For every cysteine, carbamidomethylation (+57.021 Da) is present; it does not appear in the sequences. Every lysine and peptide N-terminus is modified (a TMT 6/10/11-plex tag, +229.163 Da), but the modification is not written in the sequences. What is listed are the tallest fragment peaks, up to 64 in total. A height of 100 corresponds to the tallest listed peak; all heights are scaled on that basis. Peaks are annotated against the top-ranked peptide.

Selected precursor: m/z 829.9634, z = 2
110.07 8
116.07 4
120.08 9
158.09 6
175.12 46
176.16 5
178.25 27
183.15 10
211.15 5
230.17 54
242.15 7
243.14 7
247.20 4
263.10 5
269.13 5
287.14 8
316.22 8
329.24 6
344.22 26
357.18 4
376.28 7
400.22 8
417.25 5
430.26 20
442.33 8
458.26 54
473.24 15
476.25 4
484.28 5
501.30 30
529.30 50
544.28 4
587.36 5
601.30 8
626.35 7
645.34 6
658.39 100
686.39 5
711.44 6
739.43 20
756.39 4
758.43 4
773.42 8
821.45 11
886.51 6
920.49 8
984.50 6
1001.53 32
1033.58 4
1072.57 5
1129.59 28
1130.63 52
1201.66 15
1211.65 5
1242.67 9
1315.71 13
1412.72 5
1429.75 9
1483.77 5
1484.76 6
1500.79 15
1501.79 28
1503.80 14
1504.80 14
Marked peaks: {"175.12": "y1", "417.25": "y3", "587.36": "y5", "658.39": "y6", "773.42": "y7", "920.49": "y8", "1033.58": "y9", "1130.63": "y10", "1201.66": "y11", "1315.71": "y12", "344.22": "b1", "458.26": "b2", "529.30": "b3", "626.35": "b4", "739.43": "b5", "886.51": "b6", "1001.53": "b7", "1072.57": "b8", "1129.59": "b9", "1242.67": "b10", "158.09": "y1-NH3", "287.14": "y2-NH3", "400.22": "y3-NH3", "756.39": "y7-NH3", "984.50": "b7-NH3", "316.22": "a1", "430.26": "a2", "501.30": "a3", "711.44": "a5", "821.45": "prec-NH3++", "183.15": "int(PI-CO)", "211.15": "int(PI)", "242.15": "int(AGI)", "243.14": "int(IE)", "263.10": "int(FD)", "357.18": "int(DAGI)", "473.24": "int(PIFD)", "544.28": "int(PIFDA)", "601.30": "int(PIFDAG)", "120.08": "imm F", "230.17": "tag ion"}
Candidates, best first:
1. NNAPIFDAGIIER: secure
Calculated mass: 1657.8991 Da
Explained intensity: 78%
Cleavages seen: 11 of 12
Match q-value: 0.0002
Protein's organism: Desulfitobacterium hafniense
Precursor neutral mass: 1657.912 Da
Residues whose order the peaks leave open: I11-E12

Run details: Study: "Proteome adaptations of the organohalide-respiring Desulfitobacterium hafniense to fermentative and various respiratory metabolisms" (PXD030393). The sample analysed here came from Desulfitobacterium hafniense DCB-2. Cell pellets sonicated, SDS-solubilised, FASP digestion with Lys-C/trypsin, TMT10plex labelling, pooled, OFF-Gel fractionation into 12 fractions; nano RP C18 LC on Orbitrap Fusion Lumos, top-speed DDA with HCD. The sample: strain: DCB-2; material: cells; extract: OFF-Gel peptide fraction; fraction: 02. Digestion protease: trypsin. Note that the data were acquired on Orbitrap Fusion Lumos with HCD fragmentation.